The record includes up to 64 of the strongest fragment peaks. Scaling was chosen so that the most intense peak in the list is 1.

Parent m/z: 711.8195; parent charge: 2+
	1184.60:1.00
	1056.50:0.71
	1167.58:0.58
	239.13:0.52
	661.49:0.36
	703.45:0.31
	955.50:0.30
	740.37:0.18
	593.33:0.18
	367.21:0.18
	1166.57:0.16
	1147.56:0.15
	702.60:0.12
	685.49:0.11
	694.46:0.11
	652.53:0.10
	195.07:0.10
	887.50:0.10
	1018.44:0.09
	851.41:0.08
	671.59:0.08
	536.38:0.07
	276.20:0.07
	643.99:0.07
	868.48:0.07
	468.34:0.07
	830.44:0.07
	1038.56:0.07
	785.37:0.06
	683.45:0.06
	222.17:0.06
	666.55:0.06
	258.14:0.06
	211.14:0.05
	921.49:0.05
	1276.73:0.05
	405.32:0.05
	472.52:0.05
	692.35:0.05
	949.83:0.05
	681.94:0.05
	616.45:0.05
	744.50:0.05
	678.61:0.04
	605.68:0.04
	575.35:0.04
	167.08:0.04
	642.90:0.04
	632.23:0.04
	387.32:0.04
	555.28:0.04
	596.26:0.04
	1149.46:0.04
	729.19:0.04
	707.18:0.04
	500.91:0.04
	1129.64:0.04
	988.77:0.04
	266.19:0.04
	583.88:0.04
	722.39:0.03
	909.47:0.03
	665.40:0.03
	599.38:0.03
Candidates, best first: {"THQTSQFGMEEK": 0.99}
Mods: none | Elemental formula: C59H91N17O22S | Monoisotopic mass: 1421.6245 Da | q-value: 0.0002 | Observed mass: 1421.624 Da | Order taken from the database: none
Assigned peaks:
* 1184.60 = y10
* 1056.50 = y9
* 1167.58 = y10-NH3
* 239.13 = b2
* 661.49 = y11++
* 955.50 = y8
* 740.37 = y6
* 593.33 = y5
* 367.21 = b3
* 1166.57 = y10-H2O
* 1147.56 = b10
* 702.60 = precursor-H2O++
* 652.53 = y11-H2O++
* 887.50 = b8
* 1018.44 = b9
* 851.41 = y7-NH3
* 536.38 = y4
* 276.20 = y2
* 868.48 = y7
* 468.34 = b4
* 830.44 = b7
* 1038.56 = y9-H2O
* 683.45 = b6
* 222.17 = b2-NH3
* 258.14 = y2-H2O
* 211.14 = a2
* 1276.73 = b11
* 405.32 = y3
* 575.35 = y5-H2O
* 387.32 = y3-H2O
* 555.28 = b5
* 1129.64 = b10-H2O
* 722.39 = y6-H2O
* 665.40 = b6-H2O

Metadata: Protein digestion was performed with trypsin. Which instrument? Orbitrap Fusion Lumos. Fragment m/z values are accurate only to about 0.5.